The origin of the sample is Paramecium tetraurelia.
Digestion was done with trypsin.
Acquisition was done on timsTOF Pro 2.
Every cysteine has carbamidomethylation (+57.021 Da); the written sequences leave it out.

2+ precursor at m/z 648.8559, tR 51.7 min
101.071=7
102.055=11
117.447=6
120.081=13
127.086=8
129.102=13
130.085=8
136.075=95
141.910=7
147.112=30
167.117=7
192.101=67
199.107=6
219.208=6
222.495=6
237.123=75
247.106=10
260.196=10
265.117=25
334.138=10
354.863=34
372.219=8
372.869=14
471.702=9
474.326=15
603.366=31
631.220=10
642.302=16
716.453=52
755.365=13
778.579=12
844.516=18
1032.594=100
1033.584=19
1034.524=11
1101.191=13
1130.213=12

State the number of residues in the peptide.
Peptide length = 11 residues.

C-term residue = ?
Lysine, symbol K.

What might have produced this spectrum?
YTSTQIETLIK, 0.99

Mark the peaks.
[(101.071, "imm Q"), (102.055, "imm E"), (129.102, "y_1-18"), (130.085, "y_1-17"), (136.075, "imm Y"), (147.112, "y_1"), (237.123, "a_2"), (247.106, "b_2-18"), (260.196, "y_2"), (265.117, "b_2"), (334.138, "b_3-18"), (474.326, "y_4"), (603.366, "y_5"), (716.453, "y_6"), (844.516, "y_7"), (1032.594, "y_9")]

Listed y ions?
y1, y2, y4, y5, y6, y7 and y9.

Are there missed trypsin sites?
Missed cleavages: none.